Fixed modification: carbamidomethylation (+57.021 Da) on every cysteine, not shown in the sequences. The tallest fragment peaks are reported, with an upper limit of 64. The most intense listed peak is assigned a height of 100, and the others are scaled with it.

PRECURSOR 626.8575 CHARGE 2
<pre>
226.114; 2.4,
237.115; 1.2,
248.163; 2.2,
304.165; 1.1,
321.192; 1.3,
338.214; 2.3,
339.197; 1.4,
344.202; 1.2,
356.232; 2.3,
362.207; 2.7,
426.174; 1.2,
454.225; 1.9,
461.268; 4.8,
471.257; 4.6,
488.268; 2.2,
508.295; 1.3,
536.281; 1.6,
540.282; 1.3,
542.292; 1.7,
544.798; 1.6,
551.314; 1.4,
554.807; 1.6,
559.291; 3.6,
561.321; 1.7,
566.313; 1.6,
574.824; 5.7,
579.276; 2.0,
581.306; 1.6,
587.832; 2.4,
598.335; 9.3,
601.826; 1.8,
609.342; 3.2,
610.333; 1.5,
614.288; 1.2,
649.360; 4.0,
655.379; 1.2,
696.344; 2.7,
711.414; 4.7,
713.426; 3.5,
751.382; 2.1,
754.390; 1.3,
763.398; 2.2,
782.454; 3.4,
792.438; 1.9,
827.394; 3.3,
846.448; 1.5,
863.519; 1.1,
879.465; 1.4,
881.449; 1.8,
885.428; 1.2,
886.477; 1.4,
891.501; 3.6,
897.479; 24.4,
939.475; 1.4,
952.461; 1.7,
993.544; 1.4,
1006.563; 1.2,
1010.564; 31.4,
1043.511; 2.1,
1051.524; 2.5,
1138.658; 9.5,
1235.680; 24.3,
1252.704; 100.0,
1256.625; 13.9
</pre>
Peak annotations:
248.16,y2 +TK
362.21,y3 +N
461.27,y4 +V
598.34,y5 +H
711.41,y6 +L
782.45,y7 +A
897.48,y8 +D
1010.56,y9 +L
1138.66,y10 +K
356.23,b3 +NKL
471.26,b4 +D
542.29,b5 +A
655.38,b6 +L
792.44,b7 +H
891.50,b8 +V
581.31,y5-NH3
879.47,y8-H2O
993.54,y9-NH3
561.32,y10-NH3++
338.21,b3-H2O
339.20,b3-NH3
454.23,b4-NH3
544.80,b10-H2O++
1252.70,precursor
Potential peptides:
- NKLDALHVNTK | near certain, 99%
PTMs: none | Calculated mass: 1251.6935 Da | Error: +5.5 ppm | Intensity explained: 66% | Bond coverage: 9 of 10 | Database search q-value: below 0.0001 | Protein's organism: Flavobacterium johnsoniae | Observed mass: 1251.700 Da

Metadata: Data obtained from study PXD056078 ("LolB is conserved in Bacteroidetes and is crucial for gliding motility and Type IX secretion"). Organism of origin: Flavobacterium johnsoniae. Proteins were subjected to digestion with trypsin. Measurements were performed with timsTOF Pro as the instrument.